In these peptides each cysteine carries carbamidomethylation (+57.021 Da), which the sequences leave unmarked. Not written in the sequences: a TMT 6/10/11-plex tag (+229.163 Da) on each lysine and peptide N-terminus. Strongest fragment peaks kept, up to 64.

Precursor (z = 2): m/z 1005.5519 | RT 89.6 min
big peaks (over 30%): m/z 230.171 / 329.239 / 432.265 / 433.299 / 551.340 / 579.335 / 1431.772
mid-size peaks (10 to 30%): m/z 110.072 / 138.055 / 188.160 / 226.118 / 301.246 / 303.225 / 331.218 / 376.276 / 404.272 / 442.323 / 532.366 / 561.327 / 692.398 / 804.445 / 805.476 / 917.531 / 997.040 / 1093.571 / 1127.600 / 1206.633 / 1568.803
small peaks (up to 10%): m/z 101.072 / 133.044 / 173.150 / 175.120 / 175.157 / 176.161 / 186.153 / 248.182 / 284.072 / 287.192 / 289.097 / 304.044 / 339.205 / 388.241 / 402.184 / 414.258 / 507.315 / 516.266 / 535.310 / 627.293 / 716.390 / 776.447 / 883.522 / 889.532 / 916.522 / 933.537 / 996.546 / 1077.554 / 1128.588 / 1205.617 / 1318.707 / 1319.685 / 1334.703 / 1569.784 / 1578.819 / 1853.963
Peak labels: cleaved tag at 230.171; b3 at 579.335; b2 at 432.265; y2 at 433.299; a3 at 551.340; y10 at 1431.772; y4 at 692.398; y1 at 376.276; b1 at 331.218; int(PQ) at 226.118; y3 at 532.366; b5 at 804.445; y5 at 805.476; parent-NH3++ at 997.040; y7 at 1093.571; b6 at 917.531; y8 at 1206.633; a2 at 404.272; b3-H2O at 561.327; a1 at 303.225; y6 at 933.537; int(QLC) at 402.184; y10++ at 716.390; b2-H2O at 414.258; int(PQL) at 339.205; b9 at 1318.707; b8 at 1205.617; imm. C(cam) at 133.044; int(PQLCQ) at 627.293; int(CQ) at 289.097; a6 at 889.532; b7 at 1077.554; a5 at 776.447; y11 at 1578.819; parent-H2O++ at 996.546; y6-NH3 at 916.522; imm. Q at 101.072; y9 at 1334.703
Shortlist:
#1 TTFPQLCQLCVGK, probability 0.99
PTMs: only the fixed ones
Molecular formula: C83[13C]8H150N20[15N]2O24S2
Calculated monoisotopic mass: 2009.0844 Da
Bonds covered: 12 of 12
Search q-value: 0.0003
Precursor neutral mass: 2009.089 Da

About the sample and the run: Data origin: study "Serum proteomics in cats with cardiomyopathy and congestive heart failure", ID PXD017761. The biological material was derived from Felis catus. The sample: material: serum. Digest: trypsin. Mass spectrometer used: Q Exactive.